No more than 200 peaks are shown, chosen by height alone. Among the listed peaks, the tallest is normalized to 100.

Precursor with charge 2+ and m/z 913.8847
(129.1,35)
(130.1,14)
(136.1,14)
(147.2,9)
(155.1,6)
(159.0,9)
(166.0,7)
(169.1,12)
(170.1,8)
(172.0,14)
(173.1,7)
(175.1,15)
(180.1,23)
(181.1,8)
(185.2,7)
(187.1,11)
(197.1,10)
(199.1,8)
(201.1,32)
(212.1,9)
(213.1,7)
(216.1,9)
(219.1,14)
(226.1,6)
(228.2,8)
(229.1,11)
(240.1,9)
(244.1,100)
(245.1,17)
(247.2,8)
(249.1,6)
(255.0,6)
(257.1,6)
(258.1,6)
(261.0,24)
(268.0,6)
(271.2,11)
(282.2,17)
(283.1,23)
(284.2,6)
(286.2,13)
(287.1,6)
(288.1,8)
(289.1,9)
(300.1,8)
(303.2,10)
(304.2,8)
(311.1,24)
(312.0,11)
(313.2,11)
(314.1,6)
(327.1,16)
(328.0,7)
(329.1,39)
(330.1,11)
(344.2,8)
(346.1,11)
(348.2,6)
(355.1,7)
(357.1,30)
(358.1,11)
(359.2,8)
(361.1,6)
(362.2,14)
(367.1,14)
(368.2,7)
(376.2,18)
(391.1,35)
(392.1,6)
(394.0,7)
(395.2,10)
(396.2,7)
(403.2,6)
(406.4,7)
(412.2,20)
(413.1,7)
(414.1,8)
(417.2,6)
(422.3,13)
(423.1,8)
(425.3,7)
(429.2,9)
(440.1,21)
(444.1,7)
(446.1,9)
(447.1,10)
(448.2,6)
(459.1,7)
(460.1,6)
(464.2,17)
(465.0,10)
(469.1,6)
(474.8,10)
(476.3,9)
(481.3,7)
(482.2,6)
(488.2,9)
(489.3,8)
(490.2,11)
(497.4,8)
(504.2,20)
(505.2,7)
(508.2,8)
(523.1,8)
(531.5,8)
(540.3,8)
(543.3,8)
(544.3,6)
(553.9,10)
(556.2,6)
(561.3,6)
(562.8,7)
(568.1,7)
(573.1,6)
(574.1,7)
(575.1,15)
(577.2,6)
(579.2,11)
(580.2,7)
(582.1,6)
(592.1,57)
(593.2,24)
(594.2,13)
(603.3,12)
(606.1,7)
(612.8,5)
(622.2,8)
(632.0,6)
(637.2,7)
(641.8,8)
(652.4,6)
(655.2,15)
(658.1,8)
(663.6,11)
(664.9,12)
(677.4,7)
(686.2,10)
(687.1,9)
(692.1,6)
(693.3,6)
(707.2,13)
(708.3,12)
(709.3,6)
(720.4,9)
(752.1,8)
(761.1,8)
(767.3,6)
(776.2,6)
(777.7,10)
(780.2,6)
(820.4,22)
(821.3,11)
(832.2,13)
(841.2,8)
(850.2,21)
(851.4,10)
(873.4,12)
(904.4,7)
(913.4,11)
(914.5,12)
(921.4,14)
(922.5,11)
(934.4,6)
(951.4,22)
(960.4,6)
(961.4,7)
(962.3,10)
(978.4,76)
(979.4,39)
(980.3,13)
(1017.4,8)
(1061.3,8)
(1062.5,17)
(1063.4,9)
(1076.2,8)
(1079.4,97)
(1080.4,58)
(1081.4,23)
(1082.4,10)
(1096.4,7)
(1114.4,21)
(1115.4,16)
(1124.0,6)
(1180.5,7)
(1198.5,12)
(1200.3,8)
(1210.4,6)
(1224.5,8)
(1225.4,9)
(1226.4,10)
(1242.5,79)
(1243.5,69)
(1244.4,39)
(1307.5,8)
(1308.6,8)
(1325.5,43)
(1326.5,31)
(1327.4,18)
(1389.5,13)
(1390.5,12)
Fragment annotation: nothing assigned
What it could be: none found
Neutral mass: 1825.755 Da

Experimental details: Sample from Mus musculus. Sample details: material: spinal cord lysate; extract: SDS-PAGE gel slice, in-gel trypsin digest. For these measurements the instrument was Orbitrap Fusion Lumos. The fragment scans are low resolution (about ±0.5 m/z).